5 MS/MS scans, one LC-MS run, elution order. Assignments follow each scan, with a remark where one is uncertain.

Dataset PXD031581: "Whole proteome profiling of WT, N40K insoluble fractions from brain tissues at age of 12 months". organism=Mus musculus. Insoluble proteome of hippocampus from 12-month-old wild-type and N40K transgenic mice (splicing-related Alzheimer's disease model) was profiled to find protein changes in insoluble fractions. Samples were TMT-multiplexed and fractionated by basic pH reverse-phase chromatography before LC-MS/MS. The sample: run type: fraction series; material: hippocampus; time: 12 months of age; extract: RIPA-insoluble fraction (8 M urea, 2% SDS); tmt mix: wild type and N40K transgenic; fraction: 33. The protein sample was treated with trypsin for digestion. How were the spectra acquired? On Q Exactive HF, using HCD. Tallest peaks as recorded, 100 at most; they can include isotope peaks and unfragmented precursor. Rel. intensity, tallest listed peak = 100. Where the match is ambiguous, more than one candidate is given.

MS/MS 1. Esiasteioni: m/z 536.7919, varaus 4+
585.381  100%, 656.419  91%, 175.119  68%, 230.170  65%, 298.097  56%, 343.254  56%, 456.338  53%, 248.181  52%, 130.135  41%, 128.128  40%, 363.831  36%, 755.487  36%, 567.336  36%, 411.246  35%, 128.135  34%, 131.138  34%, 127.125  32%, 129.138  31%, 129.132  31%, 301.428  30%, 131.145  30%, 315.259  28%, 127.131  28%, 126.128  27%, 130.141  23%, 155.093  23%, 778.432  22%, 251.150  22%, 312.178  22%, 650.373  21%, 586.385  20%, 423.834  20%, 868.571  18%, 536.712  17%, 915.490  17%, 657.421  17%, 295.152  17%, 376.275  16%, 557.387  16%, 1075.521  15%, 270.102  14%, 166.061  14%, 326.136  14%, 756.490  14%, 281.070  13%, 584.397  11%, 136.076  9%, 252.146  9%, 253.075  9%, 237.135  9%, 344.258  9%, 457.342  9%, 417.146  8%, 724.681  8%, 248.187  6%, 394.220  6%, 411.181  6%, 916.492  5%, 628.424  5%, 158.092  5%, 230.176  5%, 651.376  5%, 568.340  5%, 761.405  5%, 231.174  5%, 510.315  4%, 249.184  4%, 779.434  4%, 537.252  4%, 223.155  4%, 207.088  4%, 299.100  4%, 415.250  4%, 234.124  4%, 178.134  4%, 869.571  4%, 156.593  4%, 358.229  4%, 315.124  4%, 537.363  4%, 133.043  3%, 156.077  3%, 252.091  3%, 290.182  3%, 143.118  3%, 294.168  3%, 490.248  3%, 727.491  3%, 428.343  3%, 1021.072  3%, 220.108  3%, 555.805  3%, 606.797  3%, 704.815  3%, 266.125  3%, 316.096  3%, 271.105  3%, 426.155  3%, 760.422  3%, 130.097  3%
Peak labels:
175.119,y1+ +R
312.178,y2+ +H
156.593,y2++
411.246,y3+ +V
510.315,y4+ +V
567.336,y5+ +G
490.248,y8++ +HQM[+15.9949]
343.254,b1+ +[+229.1629]-I
456.338,b2+ +L
585.381,b3+ +E
656.419,b4+ +A
755.487,b5+ +V
868.571,b6+ +L
158.092,y1-NH3+
294.168,y2-H2O+
295.152,y2-NH3+
394.220,y3-NH3+
650.373,y6-CH4SO+
778.432,y7-CH4SO+
915.490,y8-CH4SO+
1075.521,y9-CH4SO+
315.259,a1+
428.343,a2+
557.387,a3+
628.424,a4+
727.491,a5+
223.155,int(LH-CO)
237.135,int(VH)
251.150,int(LH)
266.125,int(HQ)
270.102,int(HC[+57.0215]-CO)
298.097,int(HC[+57.0215])
411.181,int(LHC[+57.0215])
426.155,int(C[+57.0215]HQ)
133.043,imm(C(cam))
230.170,intact tag
126.128,reporter ion
127.125,reporter ion
127.131,reporter ion
128.128,reporter ion
128.135,reporter ion
129.132,reporter ion
129.138,reporter ion
130.135,reporter ion
130.141,reporter ion
131.138,reporter ion
131.145,reporter ion
231.174,intact tag iso1
271.105,int(HC[+57.0215]-CO) iso1
299.100,int(HC[+57.0215]) iso1
344.258,b1+ iso1
457.342,b2+ iso1
568.340,y5+ iso1
586.385,b3+ iso1
651.376,y6-CH4SO+ iso1
657.421,b4+ iso1
756.490,b5+ iso1
779.434,y7-CH4SO+ iso1
869.571,b6+ iso1
916.492,y8-CH4SO+ iso1
Ranked matches:
#1 [+229.1629]-ILEAVLHC[+57.0215]HQM[+15.9949]GVVHR: high
Chemical formula: C90[13C]4H155N28[15N]O24S2
Precursor mass error: +1.8 ppm
Peptide ends: one end was not made by the enzyme

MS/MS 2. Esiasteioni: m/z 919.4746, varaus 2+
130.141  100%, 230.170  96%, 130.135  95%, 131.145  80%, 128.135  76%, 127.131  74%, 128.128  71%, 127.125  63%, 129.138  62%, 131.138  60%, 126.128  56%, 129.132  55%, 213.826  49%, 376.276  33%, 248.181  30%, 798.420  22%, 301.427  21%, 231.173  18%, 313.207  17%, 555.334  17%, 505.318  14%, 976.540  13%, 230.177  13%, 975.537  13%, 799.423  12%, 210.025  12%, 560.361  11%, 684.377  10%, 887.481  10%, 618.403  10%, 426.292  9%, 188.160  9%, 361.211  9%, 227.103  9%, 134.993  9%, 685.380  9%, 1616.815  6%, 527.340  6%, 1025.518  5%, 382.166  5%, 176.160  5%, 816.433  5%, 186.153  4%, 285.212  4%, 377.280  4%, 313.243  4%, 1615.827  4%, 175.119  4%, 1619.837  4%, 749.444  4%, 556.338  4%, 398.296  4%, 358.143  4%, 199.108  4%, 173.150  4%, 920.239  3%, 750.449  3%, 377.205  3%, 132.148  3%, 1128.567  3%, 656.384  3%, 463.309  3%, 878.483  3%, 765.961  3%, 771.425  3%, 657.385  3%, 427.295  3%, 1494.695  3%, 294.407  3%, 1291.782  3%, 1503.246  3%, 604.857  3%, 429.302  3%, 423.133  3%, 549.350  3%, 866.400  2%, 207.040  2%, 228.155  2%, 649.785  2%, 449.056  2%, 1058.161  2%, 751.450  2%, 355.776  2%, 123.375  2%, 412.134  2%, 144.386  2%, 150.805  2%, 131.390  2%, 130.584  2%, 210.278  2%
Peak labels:
376.276,y1+ +K[+229.1629]
505.318,y2+ +E
618.403,y3+ +L
749.444,y4+ +M
878.483,y5+ +E
975.537,y6+ +P
377.205,b1+ +[+229.1629]-M[+15.9949]
426.292,b2-CH4SO+
555.334,b3-CH4SO+
684.377,b4-CH4SO+
230.170,intact tag
126.128,reporter ion
127.125,reporter ion
127.131,reporter ion
128.128,reporter ion
128.135,reporter ion
129.132,reporter ion
129.138,reporter ion
130.135,reporter ion
130.141,reporter ion
131.138,reporter ion
131.145,reporter ion
132.148,reporter ion iso1
231.173,intact tag iso1
377.280,y1+ iso1
427.295,b2-CH4SO+ iso1
556.338,b3-CH4SO+ iso1
685.380,b4-CH4SO+ iso1
750.449,y4+ iso1
751.450,y4+ iso2
976.540,y6+ iso1
Ranked matches:
#1 [+229.1629]-M[+15.9949]LEEN[+0.9840]PEMLEK[+229.1629]: low
#2 [+229.1629]-M[+15.9949]LEENPEMLEK[+229.1629] at M+1: very low
The 1 Da shift has two readings: isotope or deamidation.
Protein match: FERM and PDZ domain-containing protein 4 (Frmpd4, A2AFR3)

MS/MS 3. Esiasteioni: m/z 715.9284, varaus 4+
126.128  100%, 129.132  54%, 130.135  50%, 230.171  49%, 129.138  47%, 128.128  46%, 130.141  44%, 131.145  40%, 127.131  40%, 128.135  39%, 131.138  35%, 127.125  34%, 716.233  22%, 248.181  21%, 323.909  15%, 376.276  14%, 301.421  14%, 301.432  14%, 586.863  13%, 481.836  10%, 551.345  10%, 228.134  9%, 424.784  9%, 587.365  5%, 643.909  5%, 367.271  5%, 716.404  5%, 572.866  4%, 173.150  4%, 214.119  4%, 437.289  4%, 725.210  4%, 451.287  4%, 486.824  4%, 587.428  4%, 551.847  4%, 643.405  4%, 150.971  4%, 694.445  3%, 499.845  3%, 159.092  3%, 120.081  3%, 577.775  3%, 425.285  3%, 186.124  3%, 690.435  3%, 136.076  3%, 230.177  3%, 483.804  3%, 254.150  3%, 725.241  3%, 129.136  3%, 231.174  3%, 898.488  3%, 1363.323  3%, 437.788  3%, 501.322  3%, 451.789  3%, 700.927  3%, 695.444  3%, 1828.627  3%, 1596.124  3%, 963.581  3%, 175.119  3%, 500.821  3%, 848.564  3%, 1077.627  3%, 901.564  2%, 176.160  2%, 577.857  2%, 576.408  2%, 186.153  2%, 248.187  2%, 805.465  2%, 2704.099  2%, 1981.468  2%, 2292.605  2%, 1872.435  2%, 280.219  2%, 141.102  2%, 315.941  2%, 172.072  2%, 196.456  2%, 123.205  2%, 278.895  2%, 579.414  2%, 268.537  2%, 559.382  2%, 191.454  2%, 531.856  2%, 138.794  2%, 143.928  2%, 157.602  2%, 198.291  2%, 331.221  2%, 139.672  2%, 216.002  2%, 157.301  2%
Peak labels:
376.276,y1+ +K[+229.1629]
367.271,y2++ +K[+229.1629]
848.564,y3+ +D
424.784,y3++
963.581,y4+ +N[+0.9840]
1077.627,y5+ +N
587.428,b1+ +[+229.1629]-K[+229.1629]
901.564,b3+ +WQ
451.287,b3++
500.821,b4++ +V
551.345,b5++ +T
586.863,b6++ +A
643.405,b7++ +I
577.857,b6-H2O++
159.092,imm(W)
230.171,intact tag
126.128,reporter ion
127.125,reporter ion
127.131,reporter ion
128.128,reporter ion
128.135,reporter ion
129.132,reporter ion
129.136,reporter ion
129.138,reporter ion
130.135,reporter ion
130.141,reporter ion
131.138,reporter ion
131.145,reporter ion
231.174,intact tag iso1
425.285,y3++ iso1
451.789,b3++ iso1
501.322,b4++ iso1
551.847,b5++ iso1
587.365,b6++ iso1
643.909,b7++ iso1
Ranked matches:
#1 [+229.1629]-K[+229.1629]WQVTAINVGNINN[+0.9840]DK[+229.1629]K[+229.1629] at M+1: high
Chemical formula: C117[13C]16H219N29[15N]4O35
Protein match: Glutamate receptor 2 (Gria2, P23819)

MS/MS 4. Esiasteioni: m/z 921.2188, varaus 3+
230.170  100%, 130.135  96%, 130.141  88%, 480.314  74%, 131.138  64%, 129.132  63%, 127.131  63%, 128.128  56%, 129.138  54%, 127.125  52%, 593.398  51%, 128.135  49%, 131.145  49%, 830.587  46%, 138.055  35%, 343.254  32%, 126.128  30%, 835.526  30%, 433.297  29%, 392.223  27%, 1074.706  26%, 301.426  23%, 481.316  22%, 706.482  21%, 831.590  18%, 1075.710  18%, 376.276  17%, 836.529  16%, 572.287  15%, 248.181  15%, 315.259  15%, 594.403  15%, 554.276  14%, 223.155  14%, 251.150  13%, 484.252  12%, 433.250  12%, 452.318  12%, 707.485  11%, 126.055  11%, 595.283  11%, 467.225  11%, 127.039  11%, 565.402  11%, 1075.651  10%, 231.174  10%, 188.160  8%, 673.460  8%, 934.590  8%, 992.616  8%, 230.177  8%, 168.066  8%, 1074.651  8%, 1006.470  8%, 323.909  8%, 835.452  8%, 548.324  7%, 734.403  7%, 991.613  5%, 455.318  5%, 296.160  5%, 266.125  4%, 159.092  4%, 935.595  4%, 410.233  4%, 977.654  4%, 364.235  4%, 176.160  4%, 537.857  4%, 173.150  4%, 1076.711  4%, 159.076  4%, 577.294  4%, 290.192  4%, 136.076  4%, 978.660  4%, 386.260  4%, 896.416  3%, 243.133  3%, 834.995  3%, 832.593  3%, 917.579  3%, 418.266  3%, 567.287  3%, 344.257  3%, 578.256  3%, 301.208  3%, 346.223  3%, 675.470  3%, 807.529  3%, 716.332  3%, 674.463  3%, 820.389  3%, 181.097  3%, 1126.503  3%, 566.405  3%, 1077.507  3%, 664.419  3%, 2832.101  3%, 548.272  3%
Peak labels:
376.276,y1+ +K[+229.1629]
830.587,y3+ +PK[+229.1629]
977.654,y4+ +F
1074.706,y5+ +P
537.857,y5++
834.995,y11++
343.254,b1+ +[+229.1629]-L
480.314,b2+ +H
593.398,b3+ +I
706.482,b4+ +I
835.526,b5+ +E
418.266,b5++
934.590,b6+ +V
991.613,b7+ +G
1074.651,b8-H2O+
835.452,b14-NH3++
315.259,a1+
452.318,a2+
565.402,a3+
807.529,a5+
296.160,int(TPP)
364.235,int(HII)
467.225,int(PPTGN)
595.283,int(PPTGNQ)
230.170,intact tag
126.128,reporter ion
127.125,reporter ion
127.131,reporter ion
128.128,reporter ion
128.135,reporter ion
129.132,reporter ion
129.138,reporter ion
130.135,reporter ion
130.141,reporter ion
131.138,reporter ion
131.145,reporter ion
231.174,intact tag iso1
344.257,b1+ iso1
481.316,b2+ iso1
566.405,a3+ iso1
594.403,b3+ iso1
707.485,b4+ iso1
831.590,y3+ iso1
832.593,y3+ iso2
836.529,b5+ iso1
935.595,b6+ iso1
978.660,y4+ iso1
992.616,b7+ iso1
1075.651,b8-H2O+ iso1
1075.710,y5+ iso1
1076.711,y5+ iso2
Ranked matches:
#1 [+229.1629]-LHIIEVGTPPTGNQPFPK[+229.1629]K[+229.1629] at M+1: very high
Chemical formula: C120[13C]12H213N28[15N]3O32

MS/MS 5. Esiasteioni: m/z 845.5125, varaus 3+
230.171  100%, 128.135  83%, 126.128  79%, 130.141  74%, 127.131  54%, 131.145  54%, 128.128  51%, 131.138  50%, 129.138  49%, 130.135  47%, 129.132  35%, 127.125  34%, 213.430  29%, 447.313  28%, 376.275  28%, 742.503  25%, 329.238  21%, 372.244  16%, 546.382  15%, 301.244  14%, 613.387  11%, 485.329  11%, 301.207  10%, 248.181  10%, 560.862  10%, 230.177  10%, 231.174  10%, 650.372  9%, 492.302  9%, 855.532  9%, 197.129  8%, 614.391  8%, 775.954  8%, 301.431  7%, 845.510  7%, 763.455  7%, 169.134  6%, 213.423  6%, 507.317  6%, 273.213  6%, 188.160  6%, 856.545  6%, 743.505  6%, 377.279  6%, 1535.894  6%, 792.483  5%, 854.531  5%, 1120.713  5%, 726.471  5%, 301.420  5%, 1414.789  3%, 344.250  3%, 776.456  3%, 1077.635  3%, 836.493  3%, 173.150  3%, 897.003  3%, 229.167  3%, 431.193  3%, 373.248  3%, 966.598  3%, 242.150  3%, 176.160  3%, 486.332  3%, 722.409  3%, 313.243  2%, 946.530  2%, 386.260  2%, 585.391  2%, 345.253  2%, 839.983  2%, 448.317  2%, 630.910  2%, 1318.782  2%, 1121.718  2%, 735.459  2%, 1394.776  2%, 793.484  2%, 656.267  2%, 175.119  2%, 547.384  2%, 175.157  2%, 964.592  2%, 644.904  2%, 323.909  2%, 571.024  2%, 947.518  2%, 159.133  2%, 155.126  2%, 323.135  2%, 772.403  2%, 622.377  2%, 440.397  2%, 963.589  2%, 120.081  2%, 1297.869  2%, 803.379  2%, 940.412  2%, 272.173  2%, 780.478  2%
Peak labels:
376.275,y1+ +K[+229.1629]
447.313,y2+ +A
546.382,y3+ +V
742.503,y5+ +PV
1414.789,y11+
329.238,b1+ +[+229.1629]-V
492.302,b2+ +Y
650.372,b4+ +GT
763.455,b5+ +I
1120.713,b6+ +K[+229.1629]
560.862,b6++
644.904,b8++ +PA
775.954,b10++ +FN[+0.9840]
839.983,b11++ +Q
897.003,b12++ +N
301.244,a1+
622.377,a4+
735.459,a5+
431.193,int(PAFN[+0.9840])
120.081,imm(F)
230.171,intact tag
126.128,reporter ion
127.125,reporter ion
127.131,reporter ion
128.128,reporter ion
128.135,reporter ion
129.132,reporter ion
129.138,reporter ion
130.135,reporter ion
130.141,reporter ion
131.138,reporter ion
131.145,reporter ion
231.174,intact tag iso1
377.279,y1+ iso1
448.317,y2+ iso1
547.384,y3+ iso1
743.505,y5+ iso1
776.456,b10++ iso1
1121.718,b6+ iso1
Ranked matches:
#1 [+229.1629]-VYGTIK[+229.1629]PAFN[+0.9840]QNPVVAK[+229.1629]: high
Chemical formula: C110[13C]12H195N24[15N]3O30
Precursor mass error: +11.0 ppm
Protein match: SH3 and multiple ankyrin repeat domains protein 2 (Shank2, Q80Z38)